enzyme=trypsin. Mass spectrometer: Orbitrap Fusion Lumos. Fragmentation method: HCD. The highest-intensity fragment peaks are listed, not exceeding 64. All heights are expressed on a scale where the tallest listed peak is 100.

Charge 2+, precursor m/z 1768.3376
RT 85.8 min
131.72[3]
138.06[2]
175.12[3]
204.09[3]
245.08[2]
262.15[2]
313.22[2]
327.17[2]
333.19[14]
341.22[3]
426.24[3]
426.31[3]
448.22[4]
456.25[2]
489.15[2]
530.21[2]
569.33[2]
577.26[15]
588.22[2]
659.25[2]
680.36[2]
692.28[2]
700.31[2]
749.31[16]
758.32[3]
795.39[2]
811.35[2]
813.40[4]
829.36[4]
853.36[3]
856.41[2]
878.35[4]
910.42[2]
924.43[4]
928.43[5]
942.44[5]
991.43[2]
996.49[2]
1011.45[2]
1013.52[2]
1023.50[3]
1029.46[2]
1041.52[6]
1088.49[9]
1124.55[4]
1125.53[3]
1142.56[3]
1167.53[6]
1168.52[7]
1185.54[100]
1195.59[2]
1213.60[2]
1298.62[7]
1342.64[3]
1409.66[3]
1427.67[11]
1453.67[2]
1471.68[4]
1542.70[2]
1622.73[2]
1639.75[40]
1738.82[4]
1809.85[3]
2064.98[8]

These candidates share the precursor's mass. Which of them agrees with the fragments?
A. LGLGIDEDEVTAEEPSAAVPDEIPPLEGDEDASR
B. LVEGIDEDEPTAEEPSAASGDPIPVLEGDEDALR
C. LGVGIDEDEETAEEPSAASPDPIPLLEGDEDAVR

Answer: A, LGLGIDEDEVTAEEPSAAVPDEIPPLEGDEDASR. b and y ions matched to peaks: 27 for A, 2 for B and 3 for C.

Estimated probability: 0.99
What each peak is: 175.12: y1, 245.08: DE internal, 262.15: y2, 313.22: a4, 327.17: PSAA internal, 333.19: y3, 341.22: b4, 426.24: PSAAV internal, 448.22: y4, 489.15: DEDE internal, 569.33: b6, 577.26: y5, 680.36: b7-H2O, 692.28: y6, 749.31: y7, 795.39: b8-H2O, 813.40: b8, 878.35: y8, 924.43: b9-H2O, 942.44: b9, 991.43: y9, 1013.52: a10, 1023.50: b10-H2O, 1041.52: b10, 1088.49: y10, 1124.55: b11-H2O, 1142.56: b11, 1167.53: y11-H2O, 1168.52: y11-NH3, 1185.54: y11, 1195.59: b12-H2O, 1213.60: b12, 1298.62: y12, 1342.64: b13, 1409.66: y13-H2O, 1427.67: y13, 1453.67: b14-H2O, 1471.68: b14, 1542.70: y14, 1622.73: y15-NH3, 1639.75: y15, 1738.82: y16, 1809.85: y17, 2064.98: y20